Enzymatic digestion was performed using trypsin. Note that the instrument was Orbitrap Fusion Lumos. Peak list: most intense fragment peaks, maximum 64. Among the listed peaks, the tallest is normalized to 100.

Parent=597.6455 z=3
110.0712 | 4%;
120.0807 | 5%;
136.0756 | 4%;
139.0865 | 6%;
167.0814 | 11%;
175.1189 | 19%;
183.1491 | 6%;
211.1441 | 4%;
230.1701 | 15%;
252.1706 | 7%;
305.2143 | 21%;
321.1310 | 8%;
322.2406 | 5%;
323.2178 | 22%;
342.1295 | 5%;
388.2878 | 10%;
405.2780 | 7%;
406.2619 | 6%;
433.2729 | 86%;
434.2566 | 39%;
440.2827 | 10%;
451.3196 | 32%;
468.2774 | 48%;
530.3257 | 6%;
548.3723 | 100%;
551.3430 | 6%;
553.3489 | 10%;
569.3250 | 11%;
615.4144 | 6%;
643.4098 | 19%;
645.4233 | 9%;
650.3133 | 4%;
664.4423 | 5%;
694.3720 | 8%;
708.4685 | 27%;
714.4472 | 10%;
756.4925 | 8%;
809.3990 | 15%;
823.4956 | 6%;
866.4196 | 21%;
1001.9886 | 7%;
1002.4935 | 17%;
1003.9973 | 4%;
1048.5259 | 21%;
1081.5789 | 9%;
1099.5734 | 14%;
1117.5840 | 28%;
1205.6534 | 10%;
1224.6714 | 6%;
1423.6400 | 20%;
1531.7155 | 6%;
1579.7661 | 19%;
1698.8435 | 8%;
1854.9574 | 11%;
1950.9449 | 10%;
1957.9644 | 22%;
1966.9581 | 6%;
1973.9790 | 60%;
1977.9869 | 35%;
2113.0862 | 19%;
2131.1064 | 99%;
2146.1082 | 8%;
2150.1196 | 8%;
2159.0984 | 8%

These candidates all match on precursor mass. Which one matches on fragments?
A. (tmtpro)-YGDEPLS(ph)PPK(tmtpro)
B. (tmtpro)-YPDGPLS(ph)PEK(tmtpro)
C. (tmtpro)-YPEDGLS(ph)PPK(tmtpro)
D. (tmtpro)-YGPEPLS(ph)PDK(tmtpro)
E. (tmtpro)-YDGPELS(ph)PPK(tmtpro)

Answer: C

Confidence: 99%
Annotation:
- immonium Y, 136.0756
- tag ion, 305.2143
- y3++, 323.2178
- internal PED, 342.1295
- a1, 440.2827
- y1, 451.3196
- b1, 468.2774
- y2, 548.3723
- y3, 645.4233
- b3, 694.3720
- y4-H3PO4, 714.4472
- b4, 809.3990
- b5, 866.4196
- b7-H3PO4, 1048.5259